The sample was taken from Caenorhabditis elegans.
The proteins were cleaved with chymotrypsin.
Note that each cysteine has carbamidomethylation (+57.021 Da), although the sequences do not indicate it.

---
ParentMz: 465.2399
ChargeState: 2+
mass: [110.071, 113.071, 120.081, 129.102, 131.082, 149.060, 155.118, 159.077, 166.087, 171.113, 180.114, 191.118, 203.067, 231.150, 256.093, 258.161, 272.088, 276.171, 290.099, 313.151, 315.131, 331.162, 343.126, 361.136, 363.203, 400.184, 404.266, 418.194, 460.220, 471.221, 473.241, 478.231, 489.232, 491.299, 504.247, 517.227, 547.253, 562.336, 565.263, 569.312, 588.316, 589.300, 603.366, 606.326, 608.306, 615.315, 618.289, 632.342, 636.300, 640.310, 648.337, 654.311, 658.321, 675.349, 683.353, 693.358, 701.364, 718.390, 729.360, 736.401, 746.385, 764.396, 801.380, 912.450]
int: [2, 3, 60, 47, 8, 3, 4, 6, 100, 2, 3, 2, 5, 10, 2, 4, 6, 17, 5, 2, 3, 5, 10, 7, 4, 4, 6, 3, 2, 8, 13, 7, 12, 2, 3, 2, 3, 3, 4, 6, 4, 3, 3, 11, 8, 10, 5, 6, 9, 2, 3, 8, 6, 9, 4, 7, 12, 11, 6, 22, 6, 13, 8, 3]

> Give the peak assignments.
{"imm F": 120.081, "int(SA-CO)": 131.082, "int(SA)": 159.077, "y1": 166.087, "int(SD)": 203.067, "b2-H2O": 258.161, "int(SDS-H2O)": 272.088, "b2": 276.171, "int(SDS)": 290.099, "int(KSD-H2O)": 313.151, "int(KSD)": 331.162, "int(SDSA)": 361.136, "int(FKS)": 363.203, "b3": 404.266, "int(KSDS)": 418.194, "int(FKSD)": 478.231, "b4": 491.299, "b5-H2O": 588.316, "b5-NH3": 589.300, "b5": 606.326, "y6-H2O": 636.300, "y6": 654.311, "b6-H2O": 675.349, "b6": 693.358, "a7": 736.401, "b7-H2O": 746.385, "b7": 764.396, "y7": 801.380}

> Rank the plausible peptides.
1) KFKSDSAF	very strong, 99%

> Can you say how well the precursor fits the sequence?
Calculated m/z 465.2400 implies an error of -0.2 ppm.

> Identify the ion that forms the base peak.
m/z 166.087 is identified as y1, representing the last residue (F), charge 1+.